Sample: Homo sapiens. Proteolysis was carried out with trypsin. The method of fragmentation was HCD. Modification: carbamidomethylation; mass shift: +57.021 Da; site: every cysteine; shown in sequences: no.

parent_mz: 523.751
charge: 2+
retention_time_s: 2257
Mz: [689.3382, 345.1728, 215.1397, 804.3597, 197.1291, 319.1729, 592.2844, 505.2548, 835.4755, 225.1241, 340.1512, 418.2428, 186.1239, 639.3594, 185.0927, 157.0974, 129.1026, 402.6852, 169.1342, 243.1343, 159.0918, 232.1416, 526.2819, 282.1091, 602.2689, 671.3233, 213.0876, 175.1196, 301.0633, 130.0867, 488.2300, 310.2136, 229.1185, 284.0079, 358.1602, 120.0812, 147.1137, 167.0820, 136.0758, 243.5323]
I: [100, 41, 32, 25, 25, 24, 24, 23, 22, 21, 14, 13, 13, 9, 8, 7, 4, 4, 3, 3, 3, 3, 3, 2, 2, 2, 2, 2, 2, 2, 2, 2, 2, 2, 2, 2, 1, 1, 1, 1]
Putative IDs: {"ELDPSWSGR": "high, 99%"}
Modified residues: none
Molecular formula: C45H67N13O16
Explained intensity: 76%
Backbone bonds with an ion: 7 of 8
Neutral mass: 1045.487 Da
Stretches of unproven order: E1-L2
Peak identities: [(157.0974, "internal PS-CO"), (159.0918, "imm(W)"), (167.0820, "internal PS-H2O"), (175.1196, "y1"), (185.0927, "internal PS"), (213.0876, "internal DP"), (215.1397, "a2"), (225.1241, "b2-H2O"), (229.1185, "internal LD"), (232.1416, "y2"), (243.1343, "b2"), (319.1729, "y3"), (340.1512, "b3-H2O"), (345.1728, "y6^2"), (358.1602, "b3"), (402.6852, "y7^2"), (488.2300, "y4-NH3"), (505.2548, "y4"), (592.2844, "y5"), (671.3233, "y6-H2O"), (689.3382, "y6"), (804.3597, "y7")]